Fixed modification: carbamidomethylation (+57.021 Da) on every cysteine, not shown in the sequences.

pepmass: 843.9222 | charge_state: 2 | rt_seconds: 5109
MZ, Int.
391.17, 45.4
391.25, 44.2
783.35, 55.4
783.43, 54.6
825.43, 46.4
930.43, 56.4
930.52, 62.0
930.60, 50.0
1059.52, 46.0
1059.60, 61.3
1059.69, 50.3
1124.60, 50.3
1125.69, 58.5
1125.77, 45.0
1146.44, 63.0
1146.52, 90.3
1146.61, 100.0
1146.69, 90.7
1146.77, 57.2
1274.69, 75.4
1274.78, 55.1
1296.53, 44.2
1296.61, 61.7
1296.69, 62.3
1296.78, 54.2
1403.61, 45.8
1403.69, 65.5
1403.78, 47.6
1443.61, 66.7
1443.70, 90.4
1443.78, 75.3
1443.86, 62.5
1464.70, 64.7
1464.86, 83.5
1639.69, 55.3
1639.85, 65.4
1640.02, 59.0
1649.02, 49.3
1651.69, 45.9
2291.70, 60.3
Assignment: IAVEQSEFTQYFPK (prob. 0.99)
Mods: none
Calculated mass: 1685.8301 Da
Error: -0.1 ppm
Source protein: Glycerol kinase (glpK, Q6MTY7)
Protein positions: 30-43
Precursor neutral mass: 1685.830 Da
Termini: one end was not made by the enzyme
Order not fixed by the main ion series: I1-V3, T9-Y11, P13-K14
Ion assignments: {"391.17": "y3", "783.35": "y6", "930.52": "y7", "1059.60": "y8", "1146.61": "y9", "1274.69": "y10", "1403.69": "y11", "1296.69": "b11", "1443.70": "b12"}

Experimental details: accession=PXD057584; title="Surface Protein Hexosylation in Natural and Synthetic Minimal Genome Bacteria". The study covers Mycoplasmoides genitalium G37 and Mycoplasma mycoides subsp. capri str. GM12. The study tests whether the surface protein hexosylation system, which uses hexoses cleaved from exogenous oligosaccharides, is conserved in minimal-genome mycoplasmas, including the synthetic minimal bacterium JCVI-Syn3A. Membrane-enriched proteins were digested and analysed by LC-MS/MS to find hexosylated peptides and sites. Stationary-phase cells grown in SP4 with maltose, PBS-washed, osmotically lysed, membranes pelleted at 36,000 x g; Rapigest, reduction/alkylation, trypsin/Lys-C digest, C18 cleanup; nanoLC C18 on Orbitrap Velos Pro, top-18 CID DDA. Experimental condition: strain: JCVI-Syn3A; material: membrane-enriched cell fraction; genotype: synthetic minimal genome; medium: SP4 medium with 3 mg/mL maltose; time: stationary phase; extract: trypsin/Lys-C digest, C18 cleanup. Protein cleavage by trypsin. MS/MS acquired on LTQ Orbitrap Velos Pro. Fragments were measured at unit resolution, so match them within 0.5 m/z.